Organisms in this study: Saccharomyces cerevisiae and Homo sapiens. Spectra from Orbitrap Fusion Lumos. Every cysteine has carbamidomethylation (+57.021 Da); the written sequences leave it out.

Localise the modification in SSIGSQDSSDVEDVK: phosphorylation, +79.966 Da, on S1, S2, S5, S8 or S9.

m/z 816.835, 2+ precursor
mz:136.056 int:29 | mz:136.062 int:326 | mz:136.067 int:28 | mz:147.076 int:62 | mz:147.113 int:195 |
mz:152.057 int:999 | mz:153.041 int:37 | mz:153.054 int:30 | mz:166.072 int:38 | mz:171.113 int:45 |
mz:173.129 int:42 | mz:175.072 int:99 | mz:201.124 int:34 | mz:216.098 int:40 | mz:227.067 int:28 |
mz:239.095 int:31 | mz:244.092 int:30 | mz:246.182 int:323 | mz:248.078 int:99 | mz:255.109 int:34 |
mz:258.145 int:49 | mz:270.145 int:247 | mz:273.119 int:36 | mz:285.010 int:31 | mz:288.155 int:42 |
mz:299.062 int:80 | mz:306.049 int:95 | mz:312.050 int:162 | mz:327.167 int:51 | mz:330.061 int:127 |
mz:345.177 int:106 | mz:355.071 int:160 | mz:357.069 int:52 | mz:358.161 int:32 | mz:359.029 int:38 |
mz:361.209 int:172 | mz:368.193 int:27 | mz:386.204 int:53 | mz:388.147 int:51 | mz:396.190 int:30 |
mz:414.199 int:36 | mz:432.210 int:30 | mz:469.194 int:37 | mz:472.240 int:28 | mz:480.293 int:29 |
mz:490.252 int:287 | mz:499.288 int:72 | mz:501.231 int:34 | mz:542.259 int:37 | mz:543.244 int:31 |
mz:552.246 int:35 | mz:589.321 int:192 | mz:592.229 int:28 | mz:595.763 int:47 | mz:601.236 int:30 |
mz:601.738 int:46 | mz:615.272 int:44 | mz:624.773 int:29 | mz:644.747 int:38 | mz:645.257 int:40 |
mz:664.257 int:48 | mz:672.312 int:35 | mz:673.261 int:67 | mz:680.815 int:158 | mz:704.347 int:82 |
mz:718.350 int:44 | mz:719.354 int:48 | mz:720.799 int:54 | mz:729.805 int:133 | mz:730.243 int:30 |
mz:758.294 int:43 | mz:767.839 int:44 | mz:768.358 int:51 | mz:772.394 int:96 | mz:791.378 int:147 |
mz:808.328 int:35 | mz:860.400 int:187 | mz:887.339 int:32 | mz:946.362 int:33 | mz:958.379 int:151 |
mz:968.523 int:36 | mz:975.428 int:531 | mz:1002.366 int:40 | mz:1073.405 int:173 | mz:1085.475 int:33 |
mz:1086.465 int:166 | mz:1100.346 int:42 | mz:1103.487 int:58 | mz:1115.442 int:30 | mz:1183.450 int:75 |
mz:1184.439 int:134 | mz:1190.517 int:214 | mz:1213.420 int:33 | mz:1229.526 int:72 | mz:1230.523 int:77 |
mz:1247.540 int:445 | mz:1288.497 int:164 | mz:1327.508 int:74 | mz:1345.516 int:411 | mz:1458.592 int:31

Placement on S8 fits y_7²⁺ at 396.190 and y_7 at 791.378; placement on S9 does not. Localization to S8 is in line with b_5 at 432.210, y_8 at 958.379 and y_9 at 1073.405; localization to S5 is not. The modification must be on S8, not on S2, to fit y_9 at 1073.405, y_11 at 1288.497 and y_12 at 1345.516. The peptide is SSIGSQDS[+79.9663]SDVEDVK, with the modification on S8.

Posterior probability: 95%
Alternatives: SSIGSQDSS[+79.9663]DVEDVK (5%)
Identified fragments under the best match:
mz,ion
147.113,y_1
246.182,y_2
361.209,y_3
490.252,y_4
589.321,y_5
704.347,y_6
791.378,y_7
396.190,y_7²⁺
958.379,y_8
1073.405,y_9
601.236,y_10²⁺
1288.497,y_11
644.747,y_11²⁺
1345.516,y_12
673.261,y_12²⁺
1458.592,y_13
729.805,y_13²⁺
175.072,b_2
288.155,b_3
345.177,b_4
432.210,b_5
472.240,y_4-H2O
860.400,y_8-H3PO4
975.428,y_9-H3PO4
1103.487,y_10-H3PO4
1183.450,y_10-H2O
1184.439,y_10-NH3
552.246,y_10-H3PO4²⁺
592.229,y_10-H2O²⁺
1190.517,y_11-H3PO4
595.763,y_11-H3PO4²⁺
1247.540,y_12-H3PO4
1327.508,y_12-H2O
664.257,y_12-H2O²⁺
680.815,y_13-H3PO4²⁺
720.799,y_13-H2O²⁺
270.145,b_3-H2O
327.167,b_4-H2O
414.199,b_5-H2O
542.259,b_6-H2O
543.244,b_6-NH3
147.076,a_2
808.328,prec-NH3²⁺
171.113,internal IG
173.129,internal SI-CO
201.124,internal SI
216.098,internal SQ
244.092,internal QD
255.109,internal GSQ-H2O
258.145,internal SIG
273.119,internal GSQ
386.204,internal IGSQ
388.147,internal GSQD
645.257,y_11²⁺ M+1